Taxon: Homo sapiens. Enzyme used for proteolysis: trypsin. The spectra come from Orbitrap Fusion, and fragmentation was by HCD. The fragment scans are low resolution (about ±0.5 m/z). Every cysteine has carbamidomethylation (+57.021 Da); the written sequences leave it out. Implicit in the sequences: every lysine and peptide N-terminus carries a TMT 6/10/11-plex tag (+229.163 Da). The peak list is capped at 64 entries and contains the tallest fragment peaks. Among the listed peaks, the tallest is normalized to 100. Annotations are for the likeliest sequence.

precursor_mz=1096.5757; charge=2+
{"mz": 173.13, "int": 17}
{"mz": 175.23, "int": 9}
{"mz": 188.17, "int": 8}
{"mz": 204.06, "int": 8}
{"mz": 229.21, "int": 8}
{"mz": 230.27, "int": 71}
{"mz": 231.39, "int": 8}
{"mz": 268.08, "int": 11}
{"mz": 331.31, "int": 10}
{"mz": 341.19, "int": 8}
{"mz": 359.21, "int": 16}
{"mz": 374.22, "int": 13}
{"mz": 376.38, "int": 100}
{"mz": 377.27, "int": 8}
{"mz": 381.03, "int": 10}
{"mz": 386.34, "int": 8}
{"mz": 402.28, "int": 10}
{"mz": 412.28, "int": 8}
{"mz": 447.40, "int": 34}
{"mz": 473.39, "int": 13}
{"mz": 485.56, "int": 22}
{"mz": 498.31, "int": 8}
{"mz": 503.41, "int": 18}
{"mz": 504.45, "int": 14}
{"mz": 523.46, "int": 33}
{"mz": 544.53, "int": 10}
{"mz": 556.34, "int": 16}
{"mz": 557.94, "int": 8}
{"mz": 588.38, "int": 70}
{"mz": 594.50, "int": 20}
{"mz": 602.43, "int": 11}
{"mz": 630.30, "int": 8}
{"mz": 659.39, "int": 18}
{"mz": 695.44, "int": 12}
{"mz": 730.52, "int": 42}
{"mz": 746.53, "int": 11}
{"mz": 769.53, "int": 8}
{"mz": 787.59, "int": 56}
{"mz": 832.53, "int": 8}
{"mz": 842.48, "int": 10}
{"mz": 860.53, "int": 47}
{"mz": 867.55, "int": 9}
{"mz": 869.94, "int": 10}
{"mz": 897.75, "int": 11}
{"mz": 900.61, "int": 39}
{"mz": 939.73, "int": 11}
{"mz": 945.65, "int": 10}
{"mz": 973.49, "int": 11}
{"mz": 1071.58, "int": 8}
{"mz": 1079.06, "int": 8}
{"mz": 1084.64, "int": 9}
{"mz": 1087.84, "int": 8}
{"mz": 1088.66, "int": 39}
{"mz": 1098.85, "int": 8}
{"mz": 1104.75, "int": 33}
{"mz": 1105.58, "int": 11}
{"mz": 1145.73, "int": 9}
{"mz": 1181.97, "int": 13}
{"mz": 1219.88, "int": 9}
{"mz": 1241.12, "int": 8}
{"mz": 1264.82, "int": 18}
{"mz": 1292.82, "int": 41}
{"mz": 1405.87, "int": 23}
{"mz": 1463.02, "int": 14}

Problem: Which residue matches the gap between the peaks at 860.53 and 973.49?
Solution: The observed gap, 112.96, agrees with the residue mass of leucine or isoleucine (L/I), 113.08.

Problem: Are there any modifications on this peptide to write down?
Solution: Negative.

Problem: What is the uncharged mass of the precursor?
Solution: The expression (m/z − 1.00728) × 2 evaluates to 2191.137 Da.

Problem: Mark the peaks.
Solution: 331.31 a1, 359.21 b1, 376.38 y1, 377.27 y1 M+1, 447.40 y2, 473.39 b2, 588.38 b3, 659.39 b4, 730.52 y4, 746.53 b5, 769.53 y5-H2O, 787.59 y5, 832.53 a6, 842.48 b6-H2O, 860.53 b6, 900.61 y6, 945.65 a7, 973.49 b7, 1071.58 b8-NH3, 1088.66 b8, 1104.75 y8, 1105.58 y8 M+1, 1145.73 b9, 1219.88 y9, 1292.82 b10, 1405.87 b11

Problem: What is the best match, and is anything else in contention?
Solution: ENDASNIDGFLGPWAK
Confidence: near certain
Not ruled out: none

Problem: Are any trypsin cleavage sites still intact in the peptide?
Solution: No missed sites.

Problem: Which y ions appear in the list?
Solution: y1, y2, y4, y5, y6, y8 and y9.